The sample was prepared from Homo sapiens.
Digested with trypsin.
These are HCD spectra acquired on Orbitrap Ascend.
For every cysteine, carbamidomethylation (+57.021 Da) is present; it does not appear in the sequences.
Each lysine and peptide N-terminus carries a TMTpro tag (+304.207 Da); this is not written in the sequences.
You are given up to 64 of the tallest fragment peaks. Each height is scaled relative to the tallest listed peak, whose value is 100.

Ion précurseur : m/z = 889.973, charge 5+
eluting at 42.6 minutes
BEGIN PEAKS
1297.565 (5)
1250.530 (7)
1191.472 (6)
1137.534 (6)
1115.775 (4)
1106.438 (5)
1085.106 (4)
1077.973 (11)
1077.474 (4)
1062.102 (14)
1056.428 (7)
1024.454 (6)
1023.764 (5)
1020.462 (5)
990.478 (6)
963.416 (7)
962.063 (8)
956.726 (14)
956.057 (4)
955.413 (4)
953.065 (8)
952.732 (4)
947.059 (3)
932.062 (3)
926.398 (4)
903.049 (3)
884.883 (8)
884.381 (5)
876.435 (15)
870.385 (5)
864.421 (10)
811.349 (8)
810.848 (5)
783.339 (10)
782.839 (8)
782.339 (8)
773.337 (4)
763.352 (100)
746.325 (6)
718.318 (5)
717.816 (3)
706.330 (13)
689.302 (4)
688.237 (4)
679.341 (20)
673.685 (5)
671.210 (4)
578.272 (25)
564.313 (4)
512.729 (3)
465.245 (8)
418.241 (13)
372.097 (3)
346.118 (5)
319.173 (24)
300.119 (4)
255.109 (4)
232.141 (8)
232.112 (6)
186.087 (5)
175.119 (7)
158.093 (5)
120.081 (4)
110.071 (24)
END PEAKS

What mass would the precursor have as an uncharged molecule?
Taking the proton mass 1.00728 off the m/z and then multiplying by 5 gives 4444.829 Da.

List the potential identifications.
1) CVDGQCICHEGFTGLDCGQHSCPSDCNNLGQCVSGR, probability 0.99

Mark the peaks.
175.119 (y1), 232.141 (y2), 319.173 (y3), 418.241 (y4), 578.272 (y5), 706.330 (y6), 763.352 (y7), 876.435 (y8), 990.478 (y9), 465.245 (b1), 564.313 (b2), 679.341 (b3), 864.421 (b5), 1024.454 (b6), 1137.534 (b7), 1297.565 (b8), 717.816 (b9²⁺), 782.339 (b10²⁺), 810.848 (b11²⁺), 884.381 (b12²⁺), 963.416 (b14²⁺), 1077.474 (b16²⁺), 158.093 (y1-NH3), 689.302 (y6-NH3), 746.325 (y7-NH3), 773.337 (b10-H2O²⁺), 926.398 (b13-NH3²⁺), 186.087 (int. GQ), 300.119 (int. PSD), 346.118 (int. GQC), 688.237 (int. PSDCNN), 110.071 (Imm-H), 120.081 (Imm-F), 718.318 (b9²⁺+i), 782.839 (b10²⁺+i), 783.339 (b10²⁺+2i), 811.349 (b11²⁺+i), 884.883 (b12²⁺+i), 1077.973 (b16²⁺+i)

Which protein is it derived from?
Tenascin (TNC, P24821), residues 573 to 608.

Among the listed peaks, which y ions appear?
y1, y2, y3, y4, y5, y6, y7, y8 and y9.

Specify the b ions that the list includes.
b1, b2, b3, b5, b6, b7, b8, b9, b10, b11, b12, b14 and b16.